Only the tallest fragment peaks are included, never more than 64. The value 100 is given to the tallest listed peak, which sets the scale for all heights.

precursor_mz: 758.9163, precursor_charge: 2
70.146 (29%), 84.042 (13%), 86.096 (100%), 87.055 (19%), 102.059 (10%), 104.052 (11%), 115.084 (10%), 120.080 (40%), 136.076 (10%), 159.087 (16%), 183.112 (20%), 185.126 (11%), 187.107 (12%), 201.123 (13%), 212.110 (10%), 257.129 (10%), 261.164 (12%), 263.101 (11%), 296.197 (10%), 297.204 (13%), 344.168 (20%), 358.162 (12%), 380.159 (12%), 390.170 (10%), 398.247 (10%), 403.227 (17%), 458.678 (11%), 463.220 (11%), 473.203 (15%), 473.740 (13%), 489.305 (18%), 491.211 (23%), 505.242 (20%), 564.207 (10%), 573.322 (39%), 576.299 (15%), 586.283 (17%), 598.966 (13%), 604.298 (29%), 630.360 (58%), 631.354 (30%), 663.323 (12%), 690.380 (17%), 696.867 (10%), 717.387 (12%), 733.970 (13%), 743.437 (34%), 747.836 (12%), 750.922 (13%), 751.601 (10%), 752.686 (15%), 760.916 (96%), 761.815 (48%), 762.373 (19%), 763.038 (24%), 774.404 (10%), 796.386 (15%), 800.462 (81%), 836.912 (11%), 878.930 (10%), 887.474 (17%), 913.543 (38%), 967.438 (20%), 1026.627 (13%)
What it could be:
#1 EVDFLLGIGGIEVR (strong)
Chemical formula: C69H113N17O21; Mass error: -7.7 ppm; Intensity explained: 41%; Bond coverage: 6 of 13; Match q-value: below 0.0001; Protein's organism: Pseudomonas putida; Neutral mass: 1515.818 Da; Residues whose order the peaks leave open: E1-F4, G9-I11, E12-R14
Annotated peaks:
86.10  imm(L/I)
800.46  y8
630.36  y6
120.08  imm(F)
913.54  y9
743.44  y7
604.30  b5
491.21  b4
586.28  b5-H2O
403.23  y3
887.47  b8
473.20  b4-H2O
576.30  a5
201.12  a2
1026.63  y10
717.39  b6
463.22  a4
774.40  b7

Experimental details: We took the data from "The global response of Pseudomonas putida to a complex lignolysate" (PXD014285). The sample was taken from Pseudomonas putida KT2440. Sample details: strain: KT2440; material: cell pellet; time: 10 hours. Peptides were generated by digestion with trypsin. What were the spectra measured on? 6550 iFunnel Q-TOF LC/MS.